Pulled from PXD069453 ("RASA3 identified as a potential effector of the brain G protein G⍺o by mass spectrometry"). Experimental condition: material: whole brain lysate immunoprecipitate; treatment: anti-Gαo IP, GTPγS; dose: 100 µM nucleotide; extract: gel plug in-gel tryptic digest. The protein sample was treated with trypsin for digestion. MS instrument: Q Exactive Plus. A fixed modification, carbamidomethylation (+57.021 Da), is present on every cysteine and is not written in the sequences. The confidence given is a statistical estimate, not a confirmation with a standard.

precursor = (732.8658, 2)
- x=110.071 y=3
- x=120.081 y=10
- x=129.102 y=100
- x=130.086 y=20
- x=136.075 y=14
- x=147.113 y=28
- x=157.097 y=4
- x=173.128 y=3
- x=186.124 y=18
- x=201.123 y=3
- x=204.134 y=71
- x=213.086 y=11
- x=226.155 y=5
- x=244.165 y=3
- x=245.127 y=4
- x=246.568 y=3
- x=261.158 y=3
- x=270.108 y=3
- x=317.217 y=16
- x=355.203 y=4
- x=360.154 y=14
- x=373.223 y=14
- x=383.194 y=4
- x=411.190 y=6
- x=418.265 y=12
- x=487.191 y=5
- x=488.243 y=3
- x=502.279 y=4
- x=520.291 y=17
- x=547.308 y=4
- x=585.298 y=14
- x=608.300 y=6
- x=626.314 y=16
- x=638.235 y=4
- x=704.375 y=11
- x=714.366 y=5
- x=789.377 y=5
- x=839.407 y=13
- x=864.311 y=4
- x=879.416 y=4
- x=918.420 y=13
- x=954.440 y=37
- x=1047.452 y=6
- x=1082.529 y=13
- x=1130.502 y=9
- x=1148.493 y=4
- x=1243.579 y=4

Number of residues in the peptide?
13 residues long.

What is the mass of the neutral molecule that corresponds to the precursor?
Take the m/z, subtract 1.00728, multiply what remains by 2, and you get 1463.717 Da.

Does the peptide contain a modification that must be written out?
Yes, the peptide carries cyclisation to pyroglutamate on the N-terminus.

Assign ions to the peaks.
129.102 (y1-H2O), 130.086 (y1-NH3), 136.075 (immonium Y), 147.113 (y1), 173.128 (internal-SL-CO), 186.124 (y2-H2O), 201.123 (internal-SL), 204.134 (y2), 270.108 (b3), 317.217 (y3), 383.194 (b4), 418.265 (y4), 547.308 (y5), 608.300 (b6-H2O), 626.314 (b6), 789.377 (b7), 839.407 (y7), 918.420 (b8), 954.440 (y8), 1047.452 (b9), 1082.529 (y9), 1130.502 (b10-H2O), 1243.579 (b11-H2O)

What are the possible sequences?
[-17.0265]-QASLKDYEETIGK (99%)

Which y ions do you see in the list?
y1, y2, y3, y4, y5, y7, y8 and y9.